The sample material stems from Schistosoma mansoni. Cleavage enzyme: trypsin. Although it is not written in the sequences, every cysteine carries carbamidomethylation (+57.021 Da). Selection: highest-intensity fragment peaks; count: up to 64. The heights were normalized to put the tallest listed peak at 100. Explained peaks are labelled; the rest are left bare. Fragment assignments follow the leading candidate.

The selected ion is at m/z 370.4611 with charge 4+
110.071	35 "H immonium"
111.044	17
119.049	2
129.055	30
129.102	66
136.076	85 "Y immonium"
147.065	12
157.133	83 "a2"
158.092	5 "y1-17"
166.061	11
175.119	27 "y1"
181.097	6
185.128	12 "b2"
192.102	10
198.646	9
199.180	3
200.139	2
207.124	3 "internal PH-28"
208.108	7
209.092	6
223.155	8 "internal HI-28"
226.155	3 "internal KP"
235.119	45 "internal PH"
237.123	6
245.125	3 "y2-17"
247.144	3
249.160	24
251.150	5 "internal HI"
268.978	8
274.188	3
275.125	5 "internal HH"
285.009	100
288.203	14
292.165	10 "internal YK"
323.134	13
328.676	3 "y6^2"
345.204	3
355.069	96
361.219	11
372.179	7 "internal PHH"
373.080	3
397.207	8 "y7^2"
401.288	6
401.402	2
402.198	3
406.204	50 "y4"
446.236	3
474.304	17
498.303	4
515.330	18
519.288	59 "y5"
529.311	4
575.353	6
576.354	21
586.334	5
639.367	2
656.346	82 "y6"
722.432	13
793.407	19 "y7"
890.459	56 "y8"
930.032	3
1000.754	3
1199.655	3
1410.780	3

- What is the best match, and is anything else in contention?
  AILYKPHHIGSSR
Probability correct: 99%

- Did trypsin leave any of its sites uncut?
  No missed cleavages.

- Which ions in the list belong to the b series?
  b2.

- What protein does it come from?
  Putative heterogeneous nuclear ribonucleoprotein (A0A3Q0KG14), residues 165 to 177.